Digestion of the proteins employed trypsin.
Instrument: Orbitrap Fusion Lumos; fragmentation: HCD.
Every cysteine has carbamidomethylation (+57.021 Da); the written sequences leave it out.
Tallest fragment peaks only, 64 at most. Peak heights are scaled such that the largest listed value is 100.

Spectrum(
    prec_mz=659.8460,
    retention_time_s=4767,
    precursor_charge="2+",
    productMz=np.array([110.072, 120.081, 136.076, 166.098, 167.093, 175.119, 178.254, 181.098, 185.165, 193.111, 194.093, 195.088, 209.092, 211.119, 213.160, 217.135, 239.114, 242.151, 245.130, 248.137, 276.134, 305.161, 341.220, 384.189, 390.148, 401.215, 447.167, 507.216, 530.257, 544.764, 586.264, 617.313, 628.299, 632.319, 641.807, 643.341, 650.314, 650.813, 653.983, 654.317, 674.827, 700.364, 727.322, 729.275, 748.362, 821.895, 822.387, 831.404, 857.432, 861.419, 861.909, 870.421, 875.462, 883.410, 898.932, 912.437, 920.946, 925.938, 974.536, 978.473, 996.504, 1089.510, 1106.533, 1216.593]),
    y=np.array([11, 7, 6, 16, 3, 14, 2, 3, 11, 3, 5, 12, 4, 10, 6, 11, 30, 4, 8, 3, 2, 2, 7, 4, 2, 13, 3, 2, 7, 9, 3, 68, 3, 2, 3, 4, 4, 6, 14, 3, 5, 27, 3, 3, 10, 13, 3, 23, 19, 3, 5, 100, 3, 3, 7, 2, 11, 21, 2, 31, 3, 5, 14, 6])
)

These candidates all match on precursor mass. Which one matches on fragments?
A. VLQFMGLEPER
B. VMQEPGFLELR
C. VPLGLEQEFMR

A (VLQFMGLEPER). Matched fragment ions of the b and y series: 10 for A, 1 for B and 1 for C.

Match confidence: almost certain
Annotated peaks: imm(F) = 120.081, y(1) = 175.119, a(2) = 185.165, b(2) = 213.160, b(3) = 341.220, y(3)-NH3 = 384.189, y(3) = 401.215, y(4) = 530.257, y(9)-H2O++ = 544.764, y(5) = 643.341, y(6) = 700.364, y(7) = 831.404, y(8) = 978.473, y(9)-NH3 = 1089.510, y(9) = 1106.533